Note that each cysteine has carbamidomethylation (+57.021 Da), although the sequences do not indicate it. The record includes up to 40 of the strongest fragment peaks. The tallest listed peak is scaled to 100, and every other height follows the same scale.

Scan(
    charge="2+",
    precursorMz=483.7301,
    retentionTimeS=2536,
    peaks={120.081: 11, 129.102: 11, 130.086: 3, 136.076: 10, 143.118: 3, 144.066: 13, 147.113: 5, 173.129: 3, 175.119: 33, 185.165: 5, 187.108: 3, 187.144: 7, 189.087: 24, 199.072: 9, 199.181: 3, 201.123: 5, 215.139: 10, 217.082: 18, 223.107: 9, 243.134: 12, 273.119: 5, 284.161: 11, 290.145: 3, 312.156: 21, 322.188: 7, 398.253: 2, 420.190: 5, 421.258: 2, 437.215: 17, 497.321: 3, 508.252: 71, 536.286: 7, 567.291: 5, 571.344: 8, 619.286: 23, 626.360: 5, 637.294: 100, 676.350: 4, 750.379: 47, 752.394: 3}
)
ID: DTIEAFDR
Probability correct: 0.99
Next best: n/a
Modified residues: none
Precursor mass error: +0.2 ppm
Ion assignments:
* 175.119 = y1
* 290.145 = y2
* 437.215 = y3
* 508.252 = y4
* 637.294 = y5
* 750.379 = y6
* 217.082 = b2
* 273.119 = y2-NH3
* 420.190 = y3-NH3
* 619.286 = y5-H2O
* 199.072 = b2-H2O
* 312.156 = b3-H2O
* 189.087 = a2
* 187.144 = internal-TI-CO
* 215.139 = internal-TI
* 243.134 = internal-IE
* 120.081 = imm. F

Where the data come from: The digest was prepared with trypsin. Instrument used: Q Exactive. Fragmentation used: HCD.